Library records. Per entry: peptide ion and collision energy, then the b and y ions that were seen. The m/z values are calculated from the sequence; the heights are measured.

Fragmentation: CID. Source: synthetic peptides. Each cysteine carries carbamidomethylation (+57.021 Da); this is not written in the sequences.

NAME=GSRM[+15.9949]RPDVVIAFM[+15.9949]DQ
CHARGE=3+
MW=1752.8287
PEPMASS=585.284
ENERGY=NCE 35
m/z	Height	ion
262.103	11	y2
409.139	5	y3
458.227	1	b8²⁺
507.761	12	b9²⁺
556.207	5	y4
564.303	36	b10²⁺
599.822	22	b11²⁺
627.244	5	y5
673.356	33	b12²⁺
727.344	1	y12²⁺
740.328	3	y6
746.874	100	b13²⁺
804.387	57	b14²⁺
805.395	15	y13²⁺

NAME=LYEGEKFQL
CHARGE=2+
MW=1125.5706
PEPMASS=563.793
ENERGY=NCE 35
m/z	Height	ion
260.160	8	y2
268.166	2	y4²⁺
277.155	52	b2
406.197	19	b3
407.229	5	y3
425.719	5	y7²⁺
434.216	2	b7²⁺
463.219	4	b4
498.245	57	b8²⁺
507.251	37	y8²⁺
535.324	30	y4
592.261	15	b5
664.366	6	y5
720.356	9	b6
721.388	45	y6
850.430	100	y7
867.425	10	b7
995.483	15	b8
1013.494	5	y8

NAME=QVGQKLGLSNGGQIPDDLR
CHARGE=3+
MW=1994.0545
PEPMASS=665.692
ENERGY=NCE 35
m/z	Height	ion
228.134	4	b2
271.158	2	b5²⁺
285.156	2	b3
288.203	32	y2
308.158	11	y5²⁺
356.211	2	b7²⁺
364.701	2	y6²⁺
403.230	4	y3
412.753	2	b8²⁺
413.214	2	b4
456.269	3	b9²⁺
457.241	1	y8²⁺
485.751	3	y9²⁺
513.291	3	b10²⁺
518.257	2	y4
541.309	3	b5
541.801	1	b11²⁺
542.773	4	y10²⁺
570.312	6	b12²⁺
586.289	6	y11²⁺
615.310	100	y5
634.341	10	b13²⁺
642.831	4	y12²⁺
654.393	39	b6
690.883	24	b14²⁺
711.415	2	b7
727.884	4	y14²⁺
728.394	19	y6
739.410	1	b15²⁺
791.931	3	y15²⁺
796.923	1	b16²⁺
824.499	3	b8
854.437	18	b17²⁺
856.452	9	y7
884.471	39	y17²⁺
911.531	3	b9
913.474	4	y8
934.005	1	y18²⁺
970.495	5	y9
1025.574	1	b10
1084.538	2	y10
1171.570	1	y11

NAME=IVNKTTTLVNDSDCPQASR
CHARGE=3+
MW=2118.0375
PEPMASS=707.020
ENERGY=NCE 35
m/z	Height	ion
213.160	5	b2
262.151	18	y2
279.653	13	y5²⁺
327.203	3	b3
329.200	3	b6²⁺
333.188	18	y3
359.669	13	y6²⁺
436.266	5	b8²⁺
455.298	5	b4
461.247	16	y4
485.800	26	b9²⁺
518.212	8	y9²⁺
542.822	13	b10²⁺
556.345	11	b5
558.299	100	y5
575.233	53	y10²⁺
600.335	21	b11²⁺
624.767	24	y11²⁺
643.851	37	b12²⁺
657.393	11	b6
681.309	16	y12²⁺
718.330	39	y6
731.833	5	y13²⁺
758.441	21	b7
781.380	29	b14²⁺
782.357	21	y14²⁺
829.906	5	b15²⁺
833.357	42	y7
871.525	53	b8
893.936	11	b16²⁺
920.389	50	y8
929.454	34	b17²⁺
953.950	42	y17²⁺
970.593	55	b9
972.970	11	b18²⁺
1035.416	21	y9
1084.636	8	b10
1149.459	42	y10
1199.663	5	b11
1248.527	5	y11
1401.722	3	b13
1561.753	5	b14

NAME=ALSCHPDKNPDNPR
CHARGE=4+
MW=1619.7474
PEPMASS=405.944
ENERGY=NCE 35
m/z	Height	ion
185.128	5	b2
351.509	9	y9³⁺
386.215	2	y3
397.195	2	y10³⁺
479.549	100	y12³⁺
482.886	2	b13³⁺
517.244	6	y13³⁺
526.760	2	y9²⁺